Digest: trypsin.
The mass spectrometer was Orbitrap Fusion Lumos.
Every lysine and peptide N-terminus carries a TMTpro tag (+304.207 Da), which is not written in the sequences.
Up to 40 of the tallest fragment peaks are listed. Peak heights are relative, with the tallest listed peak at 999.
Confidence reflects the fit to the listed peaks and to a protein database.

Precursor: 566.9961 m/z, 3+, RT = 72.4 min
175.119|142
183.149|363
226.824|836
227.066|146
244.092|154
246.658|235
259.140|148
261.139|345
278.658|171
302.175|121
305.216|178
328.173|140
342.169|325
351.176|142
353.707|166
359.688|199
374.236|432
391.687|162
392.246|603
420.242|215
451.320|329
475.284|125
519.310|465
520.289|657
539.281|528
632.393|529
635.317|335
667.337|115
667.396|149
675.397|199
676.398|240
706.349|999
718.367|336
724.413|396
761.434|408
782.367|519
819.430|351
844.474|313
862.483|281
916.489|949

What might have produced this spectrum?
DVLETLGTDK
Confidence in the match: secure, 99%

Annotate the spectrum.
305.216: intact tag, 353.707: y(4)-18^2+, 392.246: a(1), 420.242: b(1), 451.320: y(1), 519.310: b(2), 632.393: b(3), 667.396: y(3), 724.413: y(4), 761.434: b(4), 844.474: b(5)-18, 862.483: b(5)
Probably co-isolated: SM(ox)QDPIADMLTR/3 at m/z 566.62, with 175.119: y(1), 520.289: y(4), 539.281: b(2), 635.317: y(5), 667.337: b(3), 782.367: b(4), 916.489: y(8)